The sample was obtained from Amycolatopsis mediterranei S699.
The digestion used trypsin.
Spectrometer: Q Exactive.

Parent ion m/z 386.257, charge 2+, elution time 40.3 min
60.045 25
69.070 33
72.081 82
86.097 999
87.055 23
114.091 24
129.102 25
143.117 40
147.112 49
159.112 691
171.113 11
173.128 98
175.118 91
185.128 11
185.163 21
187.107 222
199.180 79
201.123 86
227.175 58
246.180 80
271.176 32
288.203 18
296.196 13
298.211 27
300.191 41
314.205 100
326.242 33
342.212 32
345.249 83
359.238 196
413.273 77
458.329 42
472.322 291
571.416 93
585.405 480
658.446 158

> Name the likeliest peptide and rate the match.
SVLLALR
Probability: 99%

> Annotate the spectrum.
60.05 -> a1, 72.08 -> immonium V, 86.10 -> immonium L/I, 159.11 -> a2, 175.12 -> y1, 185.13 -> int(LA), 187.11 -> b2, 199.18 -> int(LL-28), 227.18 -> int(LL), 271.18 -> y2-17, 288.20 -> y2, 298.21 -> int(LLA), 300.19 -> b3, 326.24 -> int(VLL), 342.21 -> y3-17, 359.24 -> y3, 413.27 -> b4, 472.32 -> y4, 585.41 -> y5
Probably co-isolated: ISLIVVK, charge 2, m/z 386.27; its peaks: 147.11 -> y1, 201.12 -> b2, 246.18 -> y2, 314.21 -> b3, 345.25 -> y3, 458.33 -> y4, 571.42 -> y5, 658.45 -> y6